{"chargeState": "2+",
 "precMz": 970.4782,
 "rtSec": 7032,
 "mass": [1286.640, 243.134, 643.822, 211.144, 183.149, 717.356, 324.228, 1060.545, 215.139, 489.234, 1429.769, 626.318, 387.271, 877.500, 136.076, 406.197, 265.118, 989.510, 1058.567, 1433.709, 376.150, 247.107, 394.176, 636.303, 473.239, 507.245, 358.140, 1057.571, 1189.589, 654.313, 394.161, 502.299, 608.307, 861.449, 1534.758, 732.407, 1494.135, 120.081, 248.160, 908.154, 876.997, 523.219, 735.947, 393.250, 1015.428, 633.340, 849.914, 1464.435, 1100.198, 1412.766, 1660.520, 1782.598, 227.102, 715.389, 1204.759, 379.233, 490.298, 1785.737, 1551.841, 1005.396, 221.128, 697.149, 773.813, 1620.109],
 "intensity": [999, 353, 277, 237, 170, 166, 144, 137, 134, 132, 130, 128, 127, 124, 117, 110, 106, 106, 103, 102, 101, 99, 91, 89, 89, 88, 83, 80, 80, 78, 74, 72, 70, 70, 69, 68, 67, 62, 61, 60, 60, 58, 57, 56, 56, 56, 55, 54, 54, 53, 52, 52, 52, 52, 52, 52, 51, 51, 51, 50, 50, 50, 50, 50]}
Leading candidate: IEYTFPEAQEVMDLVR (near certain)
Modified residues: none | Molecular formula: C87H134N20O28S | Monoisotopic mass: 1938.9397 Da | Matched intensity: 60% | Bonds covered: 12 of 15 | Neutral mass: 1938.942 Da | Residues the ladder does not order: I1-E2, L14-R16
Peaks accounted for:
1286.640	y11
243.134	b2
643.822	y11²⁺
717.356	y12²⁺
1060.545	y9
215.139	a2
489.234	b4-H2O
626.318	a5
387.271	y3
136.076	immonium Y
406.197	b3
265.118	internal-YT
989.510	y8
1433.709	y12
376.150	internal-EYT-H2O
247.107	internal-YT-H2O
636.303	b5-H2O
507.245	b4
1189.589	y10
654.313	b5
394.161	internal-EYT
502.299	y4
861.449	y7
1534.758	y13
732.407	y6
120.081	immonium F
633.340	y5
227.102	internal-PE

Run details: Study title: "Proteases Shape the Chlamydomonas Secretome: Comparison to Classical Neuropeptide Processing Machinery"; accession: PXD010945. The sample was taken from Chlamydomonas reinhardtii. Recorded for this sample: material: soluble secretome of mating gametes; extract: SDS-PAGE gel slice, tryptic digest. Peptides were produced with trypsin as the protease. Instrument used: Orbitrap Fusion.